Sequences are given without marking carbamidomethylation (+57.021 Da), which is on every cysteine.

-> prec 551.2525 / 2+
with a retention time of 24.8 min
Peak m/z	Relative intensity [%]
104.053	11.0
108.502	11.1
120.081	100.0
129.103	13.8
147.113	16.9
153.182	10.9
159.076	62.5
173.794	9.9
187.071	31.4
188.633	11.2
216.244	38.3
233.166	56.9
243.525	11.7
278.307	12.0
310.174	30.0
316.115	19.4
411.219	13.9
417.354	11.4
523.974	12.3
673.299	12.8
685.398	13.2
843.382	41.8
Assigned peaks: 147.11 is y(1) +K, 310.17 is y(2) +Y, 411.22 is y(3) +T, 673.30 is y(5) +MM, 187.07 is b(2) +DA, 316.12 is b(3) +E, 129.10 is y(1)-H2O, 159.08 is a(2), 104.05 is imm M
Sequences that fit:
1) DAELMMTYK	99%
Molecular formula: C47H76N10O16S2
Calculated mass: 1100.4882 Da
Precursor mass error: +2.0 ppm
Cleavages seen: 6 of 8
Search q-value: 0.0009
Source protein: Chaperone DnaK (H312_03534, A0A059EWH9)

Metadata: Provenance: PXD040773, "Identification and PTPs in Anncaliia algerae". Organism of origin: Anncaliia algerae. Conditions of this sample: material: purified polar tubes from germinated spores; extract: sequential extract: 2.5% SDS, then 2.5% SDS with 100 mM DTT. Enzyme: trypsin. Fragmentation: HCD; instrument: Q Exactive HF.